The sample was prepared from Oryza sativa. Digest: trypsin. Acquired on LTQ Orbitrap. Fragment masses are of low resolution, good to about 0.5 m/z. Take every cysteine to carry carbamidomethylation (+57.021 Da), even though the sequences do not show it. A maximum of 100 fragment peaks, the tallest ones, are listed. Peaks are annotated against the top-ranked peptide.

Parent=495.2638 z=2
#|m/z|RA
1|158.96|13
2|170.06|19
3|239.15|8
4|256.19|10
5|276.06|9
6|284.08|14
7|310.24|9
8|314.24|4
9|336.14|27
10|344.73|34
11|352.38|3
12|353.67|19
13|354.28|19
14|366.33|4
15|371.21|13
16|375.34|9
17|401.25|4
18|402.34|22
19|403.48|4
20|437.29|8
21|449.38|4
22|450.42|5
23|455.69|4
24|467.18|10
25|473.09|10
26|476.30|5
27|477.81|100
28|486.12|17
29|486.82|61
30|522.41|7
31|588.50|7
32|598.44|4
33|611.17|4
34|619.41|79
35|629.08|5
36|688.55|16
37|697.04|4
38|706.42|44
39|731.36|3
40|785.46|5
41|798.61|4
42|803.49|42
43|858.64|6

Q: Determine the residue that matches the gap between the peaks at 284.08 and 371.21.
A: The peaks are 87.13 apart, matching serine (S) with residue mass 87.03.

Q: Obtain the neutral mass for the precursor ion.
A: (m/z − 1.00728) × 2 = 988.513 Da.

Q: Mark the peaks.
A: y(3) = 375.34 | y(4) = 522.41 | y(5) = 619.41 | y(5) 2+ = 310.24 | y(6) = 706.42 | y(6) 2+ = 353.67 | y(7) = 803.49 | y(7) 2+ = 402.34 | b(2) = 284.08 | b(3) = 371.21 | y(6)-H2O 2+ = 344.73 | y(7)-H2O = 785.46 | a(2) = 256.19 | p-H2O 2+ = 486.12

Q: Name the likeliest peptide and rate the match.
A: WPSPFVTR (99%)

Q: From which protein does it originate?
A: glutathione transferase (OSJNBa0083M08.8, Q8H8I8), residues 38 to 45; number of other genes with the same peptide: 1.

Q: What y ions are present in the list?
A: y3, y4, y5, y6 and y7.

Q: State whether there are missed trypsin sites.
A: Missed sites: 0.

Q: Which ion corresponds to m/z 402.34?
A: m/z 402.34 represents y(7) 2+, namely the last 7 residues (PSPFVTR), charge 2+.